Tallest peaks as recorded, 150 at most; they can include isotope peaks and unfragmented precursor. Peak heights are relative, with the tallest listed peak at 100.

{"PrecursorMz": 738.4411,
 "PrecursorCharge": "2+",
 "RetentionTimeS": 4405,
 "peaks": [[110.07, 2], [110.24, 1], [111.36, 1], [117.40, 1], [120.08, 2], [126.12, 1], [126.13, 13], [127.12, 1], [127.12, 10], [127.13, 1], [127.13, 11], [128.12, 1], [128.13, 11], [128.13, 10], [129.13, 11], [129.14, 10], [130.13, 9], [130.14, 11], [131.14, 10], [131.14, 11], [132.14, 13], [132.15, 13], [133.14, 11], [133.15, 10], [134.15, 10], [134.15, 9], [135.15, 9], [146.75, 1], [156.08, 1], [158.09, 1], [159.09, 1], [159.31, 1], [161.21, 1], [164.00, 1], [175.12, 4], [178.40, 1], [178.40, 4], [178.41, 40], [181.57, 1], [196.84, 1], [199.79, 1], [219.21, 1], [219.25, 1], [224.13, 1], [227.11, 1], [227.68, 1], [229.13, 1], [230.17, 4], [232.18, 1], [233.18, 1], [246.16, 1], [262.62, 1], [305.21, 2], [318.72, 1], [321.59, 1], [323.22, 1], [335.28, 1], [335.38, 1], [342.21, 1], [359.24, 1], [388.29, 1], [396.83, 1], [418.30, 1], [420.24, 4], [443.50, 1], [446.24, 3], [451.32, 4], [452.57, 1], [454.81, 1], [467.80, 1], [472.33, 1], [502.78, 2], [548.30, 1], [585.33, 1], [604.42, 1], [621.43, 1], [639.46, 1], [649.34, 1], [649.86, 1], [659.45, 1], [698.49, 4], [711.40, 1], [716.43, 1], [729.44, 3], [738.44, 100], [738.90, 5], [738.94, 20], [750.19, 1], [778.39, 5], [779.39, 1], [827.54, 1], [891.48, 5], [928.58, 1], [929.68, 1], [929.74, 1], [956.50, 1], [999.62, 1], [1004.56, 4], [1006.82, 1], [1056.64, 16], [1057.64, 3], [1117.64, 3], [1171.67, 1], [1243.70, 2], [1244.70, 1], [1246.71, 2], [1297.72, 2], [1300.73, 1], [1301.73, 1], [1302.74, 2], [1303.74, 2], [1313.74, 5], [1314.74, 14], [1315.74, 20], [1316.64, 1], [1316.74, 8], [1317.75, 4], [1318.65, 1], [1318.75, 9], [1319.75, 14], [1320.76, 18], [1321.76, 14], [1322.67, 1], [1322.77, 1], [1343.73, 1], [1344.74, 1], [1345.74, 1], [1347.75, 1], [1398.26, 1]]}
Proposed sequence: [+304.2071]-DGATELLLLAR
Match probability: 99%
Modifications: a TMTpro tag on the N-terminus; Molecular formula: C59[13C]7H115N15[15N]2O20; Cleavages seen: 10 of 10; Precursor neutral mass: 1474.868 Da; Residues whose order the peaks leave open: none
Assigned peaks:
175.12	y1
246.16	y2
359.24	y3
472.33	y4
698.49	y6
827.54	y7
928.58	y8
999.62	y9
1056.64	y10
420.24	b1
548.30	b3
649.34	b4
778.39	b5
891.48	b6
1004.56	b7
1117.64	b8
158.09	y1-17
229.13	y2-17
342.21	y3-17
729.44	precursor-18^2+
738.44	precursor^2+
305.21	intact tag
126.12	tag reporter
126.13	tag reporter
127.12	tag reporter
127.12	tag reporter
127.13	tag reporter
127.13	tag reporter
128.12	tag reporter
128.13	tag reporter
128.13	tag reporter
129.13	tag reporter
129.14	tag reporter
130.13	tag reporter
130.14	tag reporter
131.14	tag reporter
131.14	tag reporter
132.14	tag reporter
132.15	tag reporter
133.14	tag reporter
133.15	tag reporter
134.15	tag reporter
134.15	tag reporter
135.15	tag reporter
738.94	precursor^2+ isotope
779.39	b5 isotope
1057.64	y10 isotope

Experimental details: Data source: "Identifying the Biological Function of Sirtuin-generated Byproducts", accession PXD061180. Derived from Homo sapiens. Conditions of this sample: strain: HCT116; material: cell lysate; extract: soluble fraction after 48-58 °C heat gradient; multiplexed treatments: water control, O-acetyl-ADP-ribose, ADP-ribose, nicotinamide, NAD, AMP (1 mM each). The proteins underwent trypsin digestion. The measurements used Orbitrap Fusion Lumos as the mass spectrometer and HCD for fragmentation.